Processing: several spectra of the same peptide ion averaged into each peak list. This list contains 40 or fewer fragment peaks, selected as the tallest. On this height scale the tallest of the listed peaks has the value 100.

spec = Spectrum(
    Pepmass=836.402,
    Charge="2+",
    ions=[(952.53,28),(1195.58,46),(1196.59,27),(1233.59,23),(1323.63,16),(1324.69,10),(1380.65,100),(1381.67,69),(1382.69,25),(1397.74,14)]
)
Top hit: YKGGAGGENAGASLYEK
Reliability: 90%
Chemical formula: C72H110N20O26
Monoisotopic mass: 1670.7900 Da
Protein: Fructose-bisphosphate aldolase (FBPA, Q7KQL9)
Residues: 349-365
Organism: Plasmodium falciparum
Order not shown by the fragments: Y1-K2, G4-A5, G6-E8, N9-L14, Y15-K17
Annotated peaks: y9 at 952.53; y12 at 1195.58; y14 at 1323.63; y15 at 1380.65; b14 at 1233.59; y12 isotope at 1196.59; y14 isotope at 1324.69; y15 isotope at 1381.67

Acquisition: The specimen is from Plasmodium falciparum. Ion dissociation was performed by CID. Fragment tolerance: 0.5 m/z.